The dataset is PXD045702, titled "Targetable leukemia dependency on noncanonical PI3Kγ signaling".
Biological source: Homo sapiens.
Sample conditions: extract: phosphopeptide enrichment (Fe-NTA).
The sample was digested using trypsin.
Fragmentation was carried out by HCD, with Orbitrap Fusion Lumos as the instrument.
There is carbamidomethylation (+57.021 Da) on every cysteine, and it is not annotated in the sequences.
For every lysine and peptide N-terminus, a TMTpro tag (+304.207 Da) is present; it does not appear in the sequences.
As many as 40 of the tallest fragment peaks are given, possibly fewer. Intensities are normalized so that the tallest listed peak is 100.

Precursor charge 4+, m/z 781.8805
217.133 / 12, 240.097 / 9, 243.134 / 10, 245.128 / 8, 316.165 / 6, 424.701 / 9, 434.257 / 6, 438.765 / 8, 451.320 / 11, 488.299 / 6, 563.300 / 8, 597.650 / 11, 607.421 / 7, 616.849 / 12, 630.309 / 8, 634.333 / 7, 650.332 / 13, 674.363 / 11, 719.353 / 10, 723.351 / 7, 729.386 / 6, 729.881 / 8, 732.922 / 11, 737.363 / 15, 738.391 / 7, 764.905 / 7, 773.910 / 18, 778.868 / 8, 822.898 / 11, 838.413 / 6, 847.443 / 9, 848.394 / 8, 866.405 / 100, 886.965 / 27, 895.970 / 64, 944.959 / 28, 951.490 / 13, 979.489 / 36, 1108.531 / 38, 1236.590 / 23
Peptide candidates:
- EESSELEQPFAQDTS(ph)SVGPDRK	possible, 45%
- EESSELEQPFAQDTSS(ph)VGPDRK	unlikely, 30%
- EESSELEQPFAQDT(ph)SSVGPDRK	unlikely, 25%
Too few site-determining ions to place the modification firmly.
Precursor neutral mass: 3123.493 Da
Ions assigned for the leading candidate: 451.320 = y1 | 607.421 = y2 | 438.765 = y5^2 | 488.299 = y6^2 | 723.351 = y10^2 | 822.898 = y12^2 | 944.959 = y14^2 | 630.309 = y14^3 | 434.257 = b1 | 563.300 = b2 | 650.332 = b3 | 737.363 = b4 | 866.405 = b5 | 979.489 = b6 | 1108.531 = b7 | 1236.590 = b8 | 616.849 = y9-H3PO4^2 | 674.363 = y10-H3PO4^2 | 738.391 = y11-H3PO4^2 | 778.868 = y11-NH3^2 | 773.910 = y12-H3PO4^2 | 847.443 = y13-H3PO4^2 | 895.970 = y14-H3PO4^2 | 719.353 = b4-H2O | 848.394 = b5-H2O | 838.413 = a5 | 951.490 = a6 | 217.133 = int. PF-CO | 243.134 = int. EL | 245.128 = int. PF | 316.165 = int. PFA